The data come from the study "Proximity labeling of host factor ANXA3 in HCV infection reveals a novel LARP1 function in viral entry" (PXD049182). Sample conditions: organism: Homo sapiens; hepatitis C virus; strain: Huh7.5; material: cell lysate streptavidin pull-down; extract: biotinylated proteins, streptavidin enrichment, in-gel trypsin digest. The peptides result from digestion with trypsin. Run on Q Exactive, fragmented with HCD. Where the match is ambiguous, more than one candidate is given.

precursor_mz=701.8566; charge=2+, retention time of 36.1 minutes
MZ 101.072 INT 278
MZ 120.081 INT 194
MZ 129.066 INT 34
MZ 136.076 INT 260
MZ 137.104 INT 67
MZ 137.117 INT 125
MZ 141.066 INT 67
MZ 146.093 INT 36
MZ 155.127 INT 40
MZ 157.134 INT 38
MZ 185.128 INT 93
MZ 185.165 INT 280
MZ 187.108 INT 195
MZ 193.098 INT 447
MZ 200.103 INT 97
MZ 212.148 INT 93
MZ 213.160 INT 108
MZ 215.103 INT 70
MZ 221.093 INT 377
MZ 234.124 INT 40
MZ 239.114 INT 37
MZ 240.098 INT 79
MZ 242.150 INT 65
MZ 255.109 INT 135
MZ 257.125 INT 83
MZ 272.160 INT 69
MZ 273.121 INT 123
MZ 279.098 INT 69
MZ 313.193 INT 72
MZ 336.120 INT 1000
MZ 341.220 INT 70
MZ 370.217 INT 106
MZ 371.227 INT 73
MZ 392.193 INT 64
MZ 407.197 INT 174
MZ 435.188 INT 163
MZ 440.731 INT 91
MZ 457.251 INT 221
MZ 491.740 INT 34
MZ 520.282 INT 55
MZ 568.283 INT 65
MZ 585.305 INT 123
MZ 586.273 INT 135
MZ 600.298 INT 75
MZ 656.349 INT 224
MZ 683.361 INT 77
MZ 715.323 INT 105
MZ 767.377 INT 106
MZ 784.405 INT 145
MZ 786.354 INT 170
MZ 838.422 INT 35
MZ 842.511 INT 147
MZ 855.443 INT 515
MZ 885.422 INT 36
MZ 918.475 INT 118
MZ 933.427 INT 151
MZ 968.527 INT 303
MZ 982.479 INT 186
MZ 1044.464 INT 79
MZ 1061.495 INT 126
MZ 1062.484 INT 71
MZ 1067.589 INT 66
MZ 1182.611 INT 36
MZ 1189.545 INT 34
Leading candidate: GYDVIAQAQSGTGK[Label:13C(6)15N(2)] [0.99]
Modifications: a heavy SILAC label on K14
Chemical formula: C53[13C]6H95N15[15N]2O22
Theoretical neutral mass: 1401.6980 Da
Share of listed intensity explained: 68%
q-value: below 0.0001
Observed mass: 1401.699 Da
Stretches of unproven order: G1-Y2
Ion assignments:
m/z 336.120: b3
m/z 855.443: y9
m/z 193.098: a2
m/z 221.093: b2
m/z 968.527: y10
m/z 185.165: int(VI-CO)
m/z 101.072: immonium Q
m/z 136.076: immonium Y
m/z 656.349: y7
m/z 457.251: y5
m/z 187.108: int(DV-CO)
m/z 435.188: b4
m/z 784.405: y8
m/z 255.109: int(QSG-H2O)
m/z 137.117: y1-H2O
m/z 585.305: y6
m/z 273.121: int(QSG)
m/z 213.160: int(VI)
m/z 370.217: y4
m/z 767.377: y8-NH3
m/z 200.103: int(AQ)
m/z 212.148: y2
m/z 185.128: int(IA)
m/z 313.193: y3
m/z 215.103: int(DV)
m/z 279.098: int(YD)
m/z 1067.589: y11
m/z 568.283: y6-NH3
m/z 155.127: y1
m/z 157.134: int(IA-CO)
m/z 1182.611: y12
m/z 838.422: y9-NH3